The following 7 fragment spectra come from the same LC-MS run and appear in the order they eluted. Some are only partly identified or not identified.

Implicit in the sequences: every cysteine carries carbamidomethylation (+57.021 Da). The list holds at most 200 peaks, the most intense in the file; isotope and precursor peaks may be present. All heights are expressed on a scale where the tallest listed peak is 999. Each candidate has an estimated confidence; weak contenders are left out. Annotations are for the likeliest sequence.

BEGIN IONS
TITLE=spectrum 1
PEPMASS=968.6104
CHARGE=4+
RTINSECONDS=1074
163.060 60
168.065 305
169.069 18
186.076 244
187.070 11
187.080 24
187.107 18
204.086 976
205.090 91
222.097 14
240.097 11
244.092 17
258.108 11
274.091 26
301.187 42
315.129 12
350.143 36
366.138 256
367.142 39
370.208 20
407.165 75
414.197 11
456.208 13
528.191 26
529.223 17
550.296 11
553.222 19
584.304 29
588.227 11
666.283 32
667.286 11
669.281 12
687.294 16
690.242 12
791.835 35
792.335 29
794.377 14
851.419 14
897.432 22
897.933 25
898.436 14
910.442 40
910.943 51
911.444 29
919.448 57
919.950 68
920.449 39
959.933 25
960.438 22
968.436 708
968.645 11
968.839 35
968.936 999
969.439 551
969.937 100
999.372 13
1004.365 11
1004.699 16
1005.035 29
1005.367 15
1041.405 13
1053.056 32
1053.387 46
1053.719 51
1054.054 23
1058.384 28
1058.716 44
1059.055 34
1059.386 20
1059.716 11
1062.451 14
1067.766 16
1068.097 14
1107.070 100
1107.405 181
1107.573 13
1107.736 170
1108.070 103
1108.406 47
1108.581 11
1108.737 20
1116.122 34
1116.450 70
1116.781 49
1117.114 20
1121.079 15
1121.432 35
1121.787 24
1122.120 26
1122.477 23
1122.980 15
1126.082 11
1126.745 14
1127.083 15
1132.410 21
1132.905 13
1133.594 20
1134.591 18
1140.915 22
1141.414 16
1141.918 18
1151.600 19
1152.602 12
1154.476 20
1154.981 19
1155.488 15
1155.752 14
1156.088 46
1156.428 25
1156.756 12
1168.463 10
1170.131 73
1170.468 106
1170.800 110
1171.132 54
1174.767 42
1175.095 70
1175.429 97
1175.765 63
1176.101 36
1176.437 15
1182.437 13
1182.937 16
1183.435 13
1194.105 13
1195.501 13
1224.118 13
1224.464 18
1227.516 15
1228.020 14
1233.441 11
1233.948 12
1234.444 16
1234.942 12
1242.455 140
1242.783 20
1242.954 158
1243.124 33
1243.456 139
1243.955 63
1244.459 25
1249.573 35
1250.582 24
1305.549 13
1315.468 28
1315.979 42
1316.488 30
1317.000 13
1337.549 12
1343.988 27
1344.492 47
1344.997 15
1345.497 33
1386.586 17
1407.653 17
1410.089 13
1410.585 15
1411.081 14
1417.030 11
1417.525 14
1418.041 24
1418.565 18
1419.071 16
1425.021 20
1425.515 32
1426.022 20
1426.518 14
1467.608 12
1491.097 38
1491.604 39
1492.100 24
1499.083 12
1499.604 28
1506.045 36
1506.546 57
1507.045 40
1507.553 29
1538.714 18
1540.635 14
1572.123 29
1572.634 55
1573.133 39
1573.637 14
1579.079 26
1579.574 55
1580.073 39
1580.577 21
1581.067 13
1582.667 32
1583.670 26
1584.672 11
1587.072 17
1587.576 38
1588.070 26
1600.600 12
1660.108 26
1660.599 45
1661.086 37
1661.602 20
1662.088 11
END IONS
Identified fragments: none
Putative IDs: no peptide assigned

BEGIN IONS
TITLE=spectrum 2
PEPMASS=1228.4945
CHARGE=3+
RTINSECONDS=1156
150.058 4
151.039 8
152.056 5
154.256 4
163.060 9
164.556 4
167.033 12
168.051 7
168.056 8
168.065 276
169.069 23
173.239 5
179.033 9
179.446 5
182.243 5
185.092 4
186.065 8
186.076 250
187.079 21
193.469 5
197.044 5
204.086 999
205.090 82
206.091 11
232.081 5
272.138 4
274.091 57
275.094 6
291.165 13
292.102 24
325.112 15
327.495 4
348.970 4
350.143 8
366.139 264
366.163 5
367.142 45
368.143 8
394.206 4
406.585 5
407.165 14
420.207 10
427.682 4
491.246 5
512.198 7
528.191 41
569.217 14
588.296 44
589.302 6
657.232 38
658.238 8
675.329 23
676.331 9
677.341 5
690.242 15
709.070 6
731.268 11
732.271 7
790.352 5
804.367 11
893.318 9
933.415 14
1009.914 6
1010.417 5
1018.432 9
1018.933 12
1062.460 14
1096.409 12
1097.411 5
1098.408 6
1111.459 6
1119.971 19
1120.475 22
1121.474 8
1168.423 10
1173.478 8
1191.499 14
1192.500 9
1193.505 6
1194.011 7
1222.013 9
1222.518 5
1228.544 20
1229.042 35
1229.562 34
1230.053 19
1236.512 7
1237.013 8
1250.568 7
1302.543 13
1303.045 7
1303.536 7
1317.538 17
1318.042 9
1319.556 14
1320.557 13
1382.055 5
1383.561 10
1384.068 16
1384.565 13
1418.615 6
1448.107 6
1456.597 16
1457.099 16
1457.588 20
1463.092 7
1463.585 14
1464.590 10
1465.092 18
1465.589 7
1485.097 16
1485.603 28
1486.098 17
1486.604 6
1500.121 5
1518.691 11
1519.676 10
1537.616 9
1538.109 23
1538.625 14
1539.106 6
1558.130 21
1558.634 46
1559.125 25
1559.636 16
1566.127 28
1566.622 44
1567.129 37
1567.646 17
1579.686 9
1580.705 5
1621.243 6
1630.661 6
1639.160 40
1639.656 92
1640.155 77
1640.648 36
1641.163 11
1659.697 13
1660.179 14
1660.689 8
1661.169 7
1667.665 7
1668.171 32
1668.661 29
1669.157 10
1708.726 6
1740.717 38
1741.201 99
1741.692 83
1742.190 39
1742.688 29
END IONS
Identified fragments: none
Putative IDs: no confident match

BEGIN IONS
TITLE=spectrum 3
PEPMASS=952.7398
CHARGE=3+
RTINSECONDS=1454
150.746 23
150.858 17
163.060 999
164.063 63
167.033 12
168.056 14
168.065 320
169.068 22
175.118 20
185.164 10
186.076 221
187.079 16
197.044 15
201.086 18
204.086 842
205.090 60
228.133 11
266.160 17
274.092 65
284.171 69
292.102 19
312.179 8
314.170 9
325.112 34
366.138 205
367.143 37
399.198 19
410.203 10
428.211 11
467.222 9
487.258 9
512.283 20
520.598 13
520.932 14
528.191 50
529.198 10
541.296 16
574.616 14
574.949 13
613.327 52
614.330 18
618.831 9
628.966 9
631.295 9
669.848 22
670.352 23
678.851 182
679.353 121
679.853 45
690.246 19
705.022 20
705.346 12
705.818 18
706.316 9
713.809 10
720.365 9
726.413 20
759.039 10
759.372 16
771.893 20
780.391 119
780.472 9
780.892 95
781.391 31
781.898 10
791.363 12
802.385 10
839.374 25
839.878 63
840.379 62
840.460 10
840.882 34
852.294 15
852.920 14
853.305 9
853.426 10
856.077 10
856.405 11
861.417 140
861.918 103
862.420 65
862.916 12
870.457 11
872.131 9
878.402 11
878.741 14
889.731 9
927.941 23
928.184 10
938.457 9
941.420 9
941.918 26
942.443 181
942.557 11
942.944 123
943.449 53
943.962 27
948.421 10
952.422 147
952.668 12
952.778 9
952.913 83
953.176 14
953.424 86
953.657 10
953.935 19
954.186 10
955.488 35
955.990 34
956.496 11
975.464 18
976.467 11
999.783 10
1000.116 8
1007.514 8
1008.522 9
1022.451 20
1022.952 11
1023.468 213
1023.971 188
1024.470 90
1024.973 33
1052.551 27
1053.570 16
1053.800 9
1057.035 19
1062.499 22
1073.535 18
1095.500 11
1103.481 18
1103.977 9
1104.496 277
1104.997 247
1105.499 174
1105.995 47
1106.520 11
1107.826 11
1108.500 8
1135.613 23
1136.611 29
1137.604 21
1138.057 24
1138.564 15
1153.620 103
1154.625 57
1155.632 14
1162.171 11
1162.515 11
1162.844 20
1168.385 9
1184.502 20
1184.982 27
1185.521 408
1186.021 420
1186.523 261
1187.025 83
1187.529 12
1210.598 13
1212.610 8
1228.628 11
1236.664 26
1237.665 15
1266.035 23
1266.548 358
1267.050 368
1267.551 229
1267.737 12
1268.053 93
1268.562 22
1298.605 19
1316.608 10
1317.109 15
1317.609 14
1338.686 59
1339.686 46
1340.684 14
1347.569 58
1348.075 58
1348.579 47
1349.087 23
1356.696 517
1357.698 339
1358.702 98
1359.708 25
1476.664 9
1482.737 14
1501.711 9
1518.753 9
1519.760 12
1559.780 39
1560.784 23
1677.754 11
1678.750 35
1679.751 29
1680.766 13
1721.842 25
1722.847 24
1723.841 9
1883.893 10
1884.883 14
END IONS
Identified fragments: y2+ = 284.171 | y3+ = 399.198 | y4+ = 512.283 | y5+ = 613.327 | y6+ = 726.413 | b2+ = 201.086 | b4+ = 428.211 | b5+ = 541.296 | b8+ = 870.457 | y2-H2O+ = 266.160 | oxonium HexNAc-2H2O = 168.065 | oxonium HexNAc-H2O = 186.076 | oxonium HexNAc = 204.086 | oxonium HexHexNAc = 366.138 | Y2+++ = 520.598 | oxonium Hex2HexNAc = 528.191 | Y3+++ = 574.616 | Y1++ = 678.851 | Y2++ = 780.391 | Y3++ = 861.417 | Y4++ = 942.443 | Y5++ = 1023.468 | Y0+ = 1153.620 | Y1+ = 1356.696 | Y2+ = 1559.780 | Y3+ = 1721.842 | internal IN = 228.133 | internal TLDH = 467.222 | oxonium HexNAc-2H2O 13C = 169.068 | oxonium HexNAc-H2O 13C = 187.079 | oxonium HexNAc 13C = 205.090 | oxonium HexHexNAc 13C = 367.143 | Y2+++ 13C = 520.932 | oxonium Hex2HexNAc 13C = 529.198 | Y3+++ 13C = 574.949 | y5+ 13C = 614.330 | Y1++ 13C = 679.353 | Y1++ 13C2 = 679.853 | Y2++ 13C = 780.892 | Y2++ 13C2 = 781.391 | Y2++ 13C3 = 781.898 | Y3++ 13C = 861.918 | Y3++ 13C2 = 862.420 | Y3++ 13C3 = 862.916 | Y4++ 13C = 942.944 | Y4++ 13C2 = 943.449 | Y5++ 13C = 1023.971 | Y5++ 13C2 = 1024.470 | Y5++ 13C3 = 1024.973 | Y0+ 13C = 1154.625 | Y0+ 13C2 = 1155.632 | Y1+ 13C = 1357.698 | Y1+ 13C2 = 1358.702 | Y1+ 13C3 = 1359.708 | Y2+ 13C = 1560.784 | Y3+ 13C = 1722.847 | Y3+ 13C2 = 1723.841
Putative IDs:
#1 EAINITLDHK carrying about 1703 Da of N-glycan of unsettled composition: 0.90

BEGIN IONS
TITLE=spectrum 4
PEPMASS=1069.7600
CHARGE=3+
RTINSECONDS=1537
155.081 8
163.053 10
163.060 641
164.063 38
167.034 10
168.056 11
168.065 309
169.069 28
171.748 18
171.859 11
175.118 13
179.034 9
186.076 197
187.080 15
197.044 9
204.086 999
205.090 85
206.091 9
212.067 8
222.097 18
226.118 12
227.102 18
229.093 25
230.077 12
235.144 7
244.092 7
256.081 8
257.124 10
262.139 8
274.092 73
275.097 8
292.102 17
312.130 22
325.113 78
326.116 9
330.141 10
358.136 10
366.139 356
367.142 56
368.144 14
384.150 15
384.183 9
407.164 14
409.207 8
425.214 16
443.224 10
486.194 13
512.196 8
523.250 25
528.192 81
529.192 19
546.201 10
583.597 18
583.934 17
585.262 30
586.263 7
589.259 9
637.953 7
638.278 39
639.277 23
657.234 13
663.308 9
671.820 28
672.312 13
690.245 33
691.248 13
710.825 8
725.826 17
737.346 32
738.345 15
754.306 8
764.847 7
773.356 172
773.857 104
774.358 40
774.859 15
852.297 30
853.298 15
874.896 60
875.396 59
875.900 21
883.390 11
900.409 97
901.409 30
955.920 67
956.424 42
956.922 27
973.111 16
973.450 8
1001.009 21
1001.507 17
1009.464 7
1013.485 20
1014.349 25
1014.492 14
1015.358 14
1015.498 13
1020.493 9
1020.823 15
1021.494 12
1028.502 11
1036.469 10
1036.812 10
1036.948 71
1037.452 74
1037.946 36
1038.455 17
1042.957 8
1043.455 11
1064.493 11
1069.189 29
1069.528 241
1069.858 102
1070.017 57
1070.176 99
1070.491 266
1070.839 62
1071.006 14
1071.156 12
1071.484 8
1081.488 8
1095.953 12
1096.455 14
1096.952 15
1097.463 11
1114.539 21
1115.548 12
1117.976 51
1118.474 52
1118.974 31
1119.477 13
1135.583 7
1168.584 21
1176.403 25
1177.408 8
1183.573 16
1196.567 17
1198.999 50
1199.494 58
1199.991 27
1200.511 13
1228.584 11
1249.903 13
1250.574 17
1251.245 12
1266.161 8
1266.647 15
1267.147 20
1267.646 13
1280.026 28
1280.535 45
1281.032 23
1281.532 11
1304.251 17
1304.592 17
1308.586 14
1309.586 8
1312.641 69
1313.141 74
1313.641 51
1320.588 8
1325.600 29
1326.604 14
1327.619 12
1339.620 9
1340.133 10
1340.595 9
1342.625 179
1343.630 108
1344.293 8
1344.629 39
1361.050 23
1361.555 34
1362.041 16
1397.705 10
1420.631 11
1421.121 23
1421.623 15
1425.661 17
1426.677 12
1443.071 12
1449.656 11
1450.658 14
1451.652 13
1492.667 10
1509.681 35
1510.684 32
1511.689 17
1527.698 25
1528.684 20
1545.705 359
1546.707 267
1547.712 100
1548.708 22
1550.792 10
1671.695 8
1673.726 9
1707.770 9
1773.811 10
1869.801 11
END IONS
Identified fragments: y4+ = 523.250 | y5+ = 638.278 | y6+ = 737.346 | y7+ = 900.409 | y8+ = 1013.485 | y9+ = 1114.539 | y10+ = 1228.584 | b2+ = 229.093 | y7-NH3+ = 883.390 | b3-H2O+ = 312.130 | b4-H2O+ = 425.214 | oxonium HexNAc-2H2O = 168.065 | oxonium HexNAc-H2O = 186.076 | oxonium HexNAc = 204.086 | oxonium HexHexNAc = 366.139 | oxonium Hex2HexNAc = 528.192 | Y2+++ = 583.597 | Y0++ = 671.820 | Y1++ = 773.356 | Y2++ = 874.896 | Y3++ = 955.920 | Y4++ = 1036.948 | Y5++ = 1117.976 | Y0+ = 1342.625 | Y1+ = 1545.705 | internal DN = 230.077 | oxonium HexNAc-2H2O 13C = 169.069 | oxonium HexNAc-H2O 13C = 187.080 | oxonium HexNAc 13C = 205.090 | oxonium HexNAc 13C2 = 206.091 | oxonium HexHexNAc 13C = 367.142 | oxonium HexHexNAc 13C2 = 368.144 | oxonium Hex2HexNAc 13C = 529.192 | Y2+++ 13C = 583.934 | y5+ 13C = 639.277 | y6+ 13C = 738.345 | Y1++ 13C = 773.857 | Y1++ 13C2 = 774.358 | Y1++ 13C3 = 774.859 | Y2++ 13C = 875.396 | Y2++ 13C2 = 875.900 | y7+ 13C = 901.409 | Y3++ 13C = 956.424 | Y3++ 13C2 = 956.922 | y8+ 13C = 1014.492 | y8+ 13C2 = 1015.498 | Y4++ 13C = 1037.452 | Y4++ 13C2 = 1037.946 | Y4++ 13C3 = 1038.455 | y9+ 13C = 1115.548 | Y5++ 13C = 1118.474 | Y5++ 13C2 = 1118.974 | Y5++ 13C3 = 1119.477 | Y0+ 13C = 1343.630 | Y0+ 13C2 = 1344.629 | Y1+ 13C = 1546.707 | Y1+ 13C2 = 1547.712 | Y1+ 13C3 = 1548.708
Putative IDs:
#1 NNTIYVDNFDK plus an N-glycan near 1865 Da; its composition is open: 0.90

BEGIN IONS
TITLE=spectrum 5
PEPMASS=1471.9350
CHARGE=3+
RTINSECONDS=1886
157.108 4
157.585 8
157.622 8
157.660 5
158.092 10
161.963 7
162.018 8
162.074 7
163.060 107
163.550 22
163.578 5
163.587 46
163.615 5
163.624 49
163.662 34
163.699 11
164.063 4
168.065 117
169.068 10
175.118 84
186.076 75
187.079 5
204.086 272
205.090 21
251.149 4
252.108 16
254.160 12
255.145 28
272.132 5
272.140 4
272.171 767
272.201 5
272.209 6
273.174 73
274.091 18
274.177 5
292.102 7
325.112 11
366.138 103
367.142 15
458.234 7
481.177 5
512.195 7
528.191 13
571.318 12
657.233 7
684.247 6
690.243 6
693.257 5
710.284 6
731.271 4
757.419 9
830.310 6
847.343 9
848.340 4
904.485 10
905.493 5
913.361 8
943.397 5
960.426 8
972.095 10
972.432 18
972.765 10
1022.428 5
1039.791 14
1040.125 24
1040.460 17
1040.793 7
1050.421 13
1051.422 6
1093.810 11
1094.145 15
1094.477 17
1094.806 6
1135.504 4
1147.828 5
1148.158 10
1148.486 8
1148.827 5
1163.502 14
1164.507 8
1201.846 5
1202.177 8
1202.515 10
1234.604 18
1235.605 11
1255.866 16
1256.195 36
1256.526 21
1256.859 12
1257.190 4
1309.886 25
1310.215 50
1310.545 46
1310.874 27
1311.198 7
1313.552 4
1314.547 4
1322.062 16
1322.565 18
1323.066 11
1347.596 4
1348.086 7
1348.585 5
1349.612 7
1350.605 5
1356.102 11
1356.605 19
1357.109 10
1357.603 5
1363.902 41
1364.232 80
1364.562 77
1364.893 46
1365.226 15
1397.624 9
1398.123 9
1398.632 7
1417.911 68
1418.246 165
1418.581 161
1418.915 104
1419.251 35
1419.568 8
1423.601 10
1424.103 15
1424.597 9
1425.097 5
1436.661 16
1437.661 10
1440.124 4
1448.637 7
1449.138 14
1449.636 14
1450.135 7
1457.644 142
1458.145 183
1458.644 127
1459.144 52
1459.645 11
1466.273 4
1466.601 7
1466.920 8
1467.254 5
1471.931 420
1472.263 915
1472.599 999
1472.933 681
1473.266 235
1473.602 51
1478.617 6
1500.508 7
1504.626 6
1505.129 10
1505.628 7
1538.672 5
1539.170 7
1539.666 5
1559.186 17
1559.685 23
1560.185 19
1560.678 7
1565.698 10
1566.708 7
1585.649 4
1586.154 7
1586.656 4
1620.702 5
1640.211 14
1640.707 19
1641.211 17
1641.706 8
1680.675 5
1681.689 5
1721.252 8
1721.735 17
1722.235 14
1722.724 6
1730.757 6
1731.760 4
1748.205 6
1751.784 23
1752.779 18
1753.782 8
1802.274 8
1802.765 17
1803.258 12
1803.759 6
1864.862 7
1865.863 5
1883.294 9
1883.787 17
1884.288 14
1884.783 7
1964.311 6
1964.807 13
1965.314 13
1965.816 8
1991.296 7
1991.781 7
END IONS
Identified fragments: y1+ = 175.118 | y2+ = 272.171 | y5+ = 571.318 | y7+ = 757.419 | y8+ = 904.485 | y11+ = 1234.604 | y13+ = 1436.661 | y14+ = 1565.698 | y15+ = 1751.784 | b2+ = 252.108 | b7+ = 847.343 | b8+ = 960.426 | y1-H2O+ = 157.108 | y1-NH3+ = 158.092 | y2-H2O+ = 254.160 | y2-NH3+ = 255.145 | oxonium HexNAc-2H2O = 168.065 | oxonium HexNAc-H2O = 186.076 | oxonium HexNAc = 204.086 | oxonium HexHexNAc = 366.138 | oxonium Hex2HexNAc = 528.191 | Y1+++ = 972.095 | Y2+++ = 1039.791 | Y3+++ = 1093.810 | Y0++ = 1356.102 | Y1++ = 1457.644 | Y2++ = 1559.186 | Y3++ = 1640.211 | Y5++ = 1802.274 | prec+++ = 1471.931 | internal HI = 251.149 | oxonium HexNAc-2H2O 13C = 169.068 | oxonium HexNAc-H2O 13C = 187.079 | oxonium HexNAc 13C = 205.090 | y2+ 13C = 273.174 | y2+ 13C2 = 274.177 | oxonium HexHexNAc 13C = 367.142 | b7+ 13C = 848.340 | y8+ 13C = 905.493 | Y1+++ 13C = 972.432 | Y1+++ 13C2 = 972.765 | Y2+++ 13C = 1040.125 | Y2+++ 13C2 = 1040.460 | Y2+++ 13C3 = 1040.793 | Y3+++ 13C = 1094.145 | Y3+++ 13C2 = 1094.477 | Y3+++ 13C3 = 1094.806 | y11+ 13C = 1235.605 | Y0++ 13C = 1356.605 | Y0++ 13C2 = 1357.109 | Y0++ 13C3 = 1357.603 | y13+ 13C = 1437.661 | Y1++ 13C = 1458.145 | Y1++ 13C2 = 1458.644 | Y1++ 13C3 = 1459.144 | prec+++ 13C = 1472.263 | prec+++ 13C2 = 1472.599 | prec+++ 13C3 = 1472.933 | Y2++ 13C = 1559.685 | Y2++ 13C2 = 1560.185 | Y2++ 13C3 = 1560.678 | y14+ 13C = 1566.708 | Y3++ 13C = 1640.707 | Y3++ 13C2 = 1641.211 | Y3++ 13C3 = 1641.706 | y15+ 13C = 1752.779 | y15+ 13C2 = 1753.782 | Y5++ 13C = 1802.765 | Y5++ 13C2 = 1803.258 | Y5++ 13C3 = 1803.759
Putative IDs:
#1 HNN(HexNAc2Hex8)DTQHIWESDSNEFSVIADPR: 0.90
Calculated monoisotopic mass: 4412.7821 Da
Backbone bonds with an ion: 11 of 22

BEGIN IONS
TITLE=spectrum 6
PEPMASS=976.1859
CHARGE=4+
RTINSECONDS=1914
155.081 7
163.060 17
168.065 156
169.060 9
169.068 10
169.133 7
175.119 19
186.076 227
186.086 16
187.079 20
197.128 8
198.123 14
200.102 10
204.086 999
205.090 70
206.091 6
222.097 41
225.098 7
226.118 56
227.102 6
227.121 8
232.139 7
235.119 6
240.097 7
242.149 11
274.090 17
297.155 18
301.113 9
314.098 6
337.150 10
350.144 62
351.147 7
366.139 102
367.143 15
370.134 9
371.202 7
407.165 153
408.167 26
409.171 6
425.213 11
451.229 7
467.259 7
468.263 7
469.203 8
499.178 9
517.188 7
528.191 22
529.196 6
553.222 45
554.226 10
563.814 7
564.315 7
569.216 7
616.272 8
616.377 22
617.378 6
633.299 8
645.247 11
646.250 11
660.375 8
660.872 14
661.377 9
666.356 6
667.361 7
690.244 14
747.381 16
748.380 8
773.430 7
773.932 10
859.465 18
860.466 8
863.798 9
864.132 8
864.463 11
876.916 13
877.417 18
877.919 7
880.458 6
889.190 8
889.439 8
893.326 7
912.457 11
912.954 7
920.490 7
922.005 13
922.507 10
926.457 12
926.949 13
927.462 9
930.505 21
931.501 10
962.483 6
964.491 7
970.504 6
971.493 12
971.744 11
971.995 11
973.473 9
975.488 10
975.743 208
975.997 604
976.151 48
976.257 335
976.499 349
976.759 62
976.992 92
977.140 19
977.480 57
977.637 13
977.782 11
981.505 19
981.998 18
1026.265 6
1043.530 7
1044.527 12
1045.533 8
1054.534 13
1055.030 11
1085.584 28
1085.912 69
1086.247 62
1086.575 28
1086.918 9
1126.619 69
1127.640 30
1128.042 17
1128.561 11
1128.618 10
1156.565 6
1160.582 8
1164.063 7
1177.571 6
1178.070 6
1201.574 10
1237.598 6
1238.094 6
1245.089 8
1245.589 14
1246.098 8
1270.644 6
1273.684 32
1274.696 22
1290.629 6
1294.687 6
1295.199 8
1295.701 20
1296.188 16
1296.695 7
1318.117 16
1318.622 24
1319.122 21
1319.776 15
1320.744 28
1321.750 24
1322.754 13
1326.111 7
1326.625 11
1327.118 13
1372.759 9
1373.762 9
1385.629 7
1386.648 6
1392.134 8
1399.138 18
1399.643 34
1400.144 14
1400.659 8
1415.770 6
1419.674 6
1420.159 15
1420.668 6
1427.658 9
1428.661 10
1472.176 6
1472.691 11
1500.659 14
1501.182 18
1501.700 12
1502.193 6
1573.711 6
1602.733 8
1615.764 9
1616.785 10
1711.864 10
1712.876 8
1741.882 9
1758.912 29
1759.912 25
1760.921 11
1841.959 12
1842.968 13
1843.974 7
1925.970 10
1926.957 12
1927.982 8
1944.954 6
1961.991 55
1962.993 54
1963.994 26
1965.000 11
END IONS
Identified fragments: y1+ = 175.119 | y5+ = 616.377 | y8+ = 859.465 | y9+ = 930.505 | y11+ = 1126.619 | y12+ = 1273.684 | oxonium HexNAc-2H2O = 168.065 | oxonium HexNAc-H2O = 186.076 | oxonium HexNAc = 204.086 | oxonium HexHexNAc = 366.139 | oxonium Hex2HexNAc = 528.191 | Y1++ = 981.505 | Y1+Fuc++ = 1054.534 | Y0+ = 1758.912 | Y1+ = 1961.991 | internal PV-CO = 169.133 | internal PV = 197.128 | internal AGA = 200.102 | oxonium HexNAc-2H2O 13C = 169.068 | oxonium HexNAc-H2O 13C = 187.079 | oxonium HexNAc 13C = 205.090 | oxonium HexNAc 13C2 = 206.091 | oxonium HexHexNAc 13C = 367.143 | oxonium Hex2HexNAc 13C = 529.196 | y5+ 13C = 617.378 | y8+ 13C = 860.466 | y9+ 13C = 931.501 | Y1++ 13C = 981.998 | Y1+Fuc++ 13C = 1055.030 | y12+ 13C = 1274.696 | Y0+ 13C = 1759.912 | Y0+ 13C2 = 1760.921 | Y1+ 13C = 1962.993 | Y1+ 13C2 = 1963.994 | Y1+ 13C3 = 1965.000
Putative IDs:
#1 NGSGAVFPVAGADVQTLR carrying about 2143 Da of N-glycan of unsettled composition: 0.90

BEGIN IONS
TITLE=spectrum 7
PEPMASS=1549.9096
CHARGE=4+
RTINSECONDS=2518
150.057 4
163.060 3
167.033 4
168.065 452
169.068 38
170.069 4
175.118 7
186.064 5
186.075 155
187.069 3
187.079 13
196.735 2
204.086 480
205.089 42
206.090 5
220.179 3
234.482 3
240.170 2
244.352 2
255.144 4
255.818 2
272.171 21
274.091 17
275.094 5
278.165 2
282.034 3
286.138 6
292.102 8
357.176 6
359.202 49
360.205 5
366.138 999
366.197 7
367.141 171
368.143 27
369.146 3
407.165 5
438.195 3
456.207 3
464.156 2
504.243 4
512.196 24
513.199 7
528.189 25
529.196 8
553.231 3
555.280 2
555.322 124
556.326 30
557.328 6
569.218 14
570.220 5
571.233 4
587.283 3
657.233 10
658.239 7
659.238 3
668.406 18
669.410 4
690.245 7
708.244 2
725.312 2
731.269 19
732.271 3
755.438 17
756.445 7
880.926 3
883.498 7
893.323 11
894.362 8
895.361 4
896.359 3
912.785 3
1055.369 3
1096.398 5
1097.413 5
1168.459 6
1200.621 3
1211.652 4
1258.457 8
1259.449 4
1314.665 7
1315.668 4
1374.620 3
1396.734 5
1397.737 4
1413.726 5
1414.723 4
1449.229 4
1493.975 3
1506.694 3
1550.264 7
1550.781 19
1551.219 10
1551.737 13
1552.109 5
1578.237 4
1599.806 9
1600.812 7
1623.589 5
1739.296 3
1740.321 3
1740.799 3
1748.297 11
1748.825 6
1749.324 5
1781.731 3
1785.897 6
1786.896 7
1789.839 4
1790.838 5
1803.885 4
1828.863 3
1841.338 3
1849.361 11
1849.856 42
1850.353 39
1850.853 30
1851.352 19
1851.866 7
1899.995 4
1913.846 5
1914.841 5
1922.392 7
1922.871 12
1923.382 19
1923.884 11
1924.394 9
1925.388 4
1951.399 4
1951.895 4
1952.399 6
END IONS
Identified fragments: none
Putative IDs: unidentified

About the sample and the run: Digestion of the proteins employed trypsin. Fragmentation type: HCD.